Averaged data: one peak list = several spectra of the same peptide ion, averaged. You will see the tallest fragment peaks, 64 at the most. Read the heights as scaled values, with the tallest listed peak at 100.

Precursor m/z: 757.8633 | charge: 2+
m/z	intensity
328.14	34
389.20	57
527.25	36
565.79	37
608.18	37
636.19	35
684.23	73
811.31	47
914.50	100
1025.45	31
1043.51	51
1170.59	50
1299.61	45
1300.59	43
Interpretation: SQEQQETSAHTLR (prob. 90%)
Elemental formula: C60H99N21O25 | Explained intensity: 64%
Interpreted peaks:
328.14	34	b3-NH3
389.20	57	y3
527.25	36	?
565.79	37	?
608.18	37	?
636.19	35	?
684.23	73	y6
811.31	47	?
914.50	100	y8
1025.45	31	y9-NH3
1043.51	51	?
1170.59	50	y10
1299.61	45	y11
1300.59	43	y11 13C

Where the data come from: The sample originates from Zea mays. The fragmentation method was HCD. MS2 resolution: low (0.5 m/z tolerance).